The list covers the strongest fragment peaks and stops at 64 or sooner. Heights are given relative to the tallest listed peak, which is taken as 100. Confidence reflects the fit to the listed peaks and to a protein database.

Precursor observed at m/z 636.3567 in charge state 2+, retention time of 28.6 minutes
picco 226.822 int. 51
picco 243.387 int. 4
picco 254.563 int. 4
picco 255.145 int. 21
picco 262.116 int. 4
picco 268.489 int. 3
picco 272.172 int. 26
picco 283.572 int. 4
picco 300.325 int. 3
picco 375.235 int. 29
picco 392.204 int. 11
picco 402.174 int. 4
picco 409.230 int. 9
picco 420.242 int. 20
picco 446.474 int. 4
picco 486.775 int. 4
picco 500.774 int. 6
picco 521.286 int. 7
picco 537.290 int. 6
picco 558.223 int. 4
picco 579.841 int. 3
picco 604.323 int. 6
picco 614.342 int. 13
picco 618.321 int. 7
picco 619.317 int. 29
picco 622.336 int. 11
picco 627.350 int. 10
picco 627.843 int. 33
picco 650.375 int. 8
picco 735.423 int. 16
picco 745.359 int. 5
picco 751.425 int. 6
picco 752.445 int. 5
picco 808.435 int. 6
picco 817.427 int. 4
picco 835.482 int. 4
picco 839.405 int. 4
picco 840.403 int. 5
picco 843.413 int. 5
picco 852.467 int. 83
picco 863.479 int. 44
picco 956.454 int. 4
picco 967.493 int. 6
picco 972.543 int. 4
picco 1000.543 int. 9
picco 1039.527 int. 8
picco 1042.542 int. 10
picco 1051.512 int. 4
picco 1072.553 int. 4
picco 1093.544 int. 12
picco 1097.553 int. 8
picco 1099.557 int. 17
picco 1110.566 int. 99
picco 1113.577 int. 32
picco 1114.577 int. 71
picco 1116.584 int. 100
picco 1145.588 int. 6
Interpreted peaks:
y2 +PR: 272.172
y3 +H: 409.230
y4 +Q: 537.290
y5 +L: 650.375
y6 +T: 751.425
y7 +T: 852.467
b1 +[+304.2071]-D: 420.242
b2 +T: 521.286
b3 +T: 622.336
b4 +L: 735.423
b5 +Q: 863.479
b6 +H: 1000.543
b6(2+): 500.774
y2-NH3: 255.145
y3-NH3: 392.204
b3-H2O: 604.323
a5: 835.482
a6: 972.543
p-H2O(2+): 627.350
p-NH3(2+): 627.843
Candidate peptides:
1. [+304.2071]-DTTLQHPR	99%
Modified residues: a TMTpro tag on the N-terminus
Formula: C48[13C]7H91N15[15N]2O17
Theoretical neutral mass: 1270.6954 Da
Precursor error: +2.7 ppm
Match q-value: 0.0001

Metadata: Digest: trypsin. The spectra were recorded on Orbitrap Fusion Lumos.